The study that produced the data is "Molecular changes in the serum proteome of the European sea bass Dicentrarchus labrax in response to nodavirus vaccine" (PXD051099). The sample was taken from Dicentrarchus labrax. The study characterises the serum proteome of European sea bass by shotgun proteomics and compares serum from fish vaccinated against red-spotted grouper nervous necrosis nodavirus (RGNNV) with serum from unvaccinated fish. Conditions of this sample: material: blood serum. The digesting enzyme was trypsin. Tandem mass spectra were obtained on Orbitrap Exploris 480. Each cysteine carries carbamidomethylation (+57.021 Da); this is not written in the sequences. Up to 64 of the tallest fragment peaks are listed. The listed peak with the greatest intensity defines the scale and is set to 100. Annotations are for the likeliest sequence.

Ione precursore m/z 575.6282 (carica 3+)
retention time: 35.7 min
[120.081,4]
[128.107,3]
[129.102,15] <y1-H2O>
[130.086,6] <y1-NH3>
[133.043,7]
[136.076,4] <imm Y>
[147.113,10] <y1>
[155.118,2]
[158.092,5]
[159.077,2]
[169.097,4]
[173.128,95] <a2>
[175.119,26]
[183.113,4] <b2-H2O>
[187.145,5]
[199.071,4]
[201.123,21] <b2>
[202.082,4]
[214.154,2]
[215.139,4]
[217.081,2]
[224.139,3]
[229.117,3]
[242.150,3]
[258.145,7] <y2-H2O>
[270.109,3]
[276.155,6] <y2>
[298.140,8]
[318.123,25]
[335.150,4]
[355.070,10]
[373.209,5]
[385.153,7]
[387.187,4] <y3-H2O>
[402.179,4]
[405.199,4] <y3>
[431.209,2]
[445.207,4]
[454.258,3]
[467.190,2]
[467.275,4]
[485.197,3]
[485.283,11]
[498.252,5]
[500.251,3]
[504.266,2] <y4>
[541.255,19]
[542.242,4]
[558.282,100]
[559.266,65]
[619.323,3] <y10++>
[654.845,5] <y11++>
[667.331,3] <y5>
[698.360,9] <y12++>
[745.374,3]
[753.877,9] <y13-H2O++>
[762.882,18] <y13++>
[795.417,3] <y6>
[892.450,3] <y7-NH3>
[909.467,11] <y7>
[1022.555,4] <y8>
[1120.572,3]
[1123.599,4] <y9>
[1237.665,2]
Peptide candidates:
#1 TVESANTINKYVEEK [almost certain]
Mods: none
Formula: C74H121N19O28
Theoretical neutral mass: 1723.8628 Da
Share of listed intensity explained: 40%
Bond coverage: 13 of 14
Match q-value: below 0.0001
From protein: Thyroxine-binding globulin (LOC127375470, A0A8P4KNY5)
Location: 172-186
Neutral mass: 1723.863 Da
Order taken from the database: T1-V2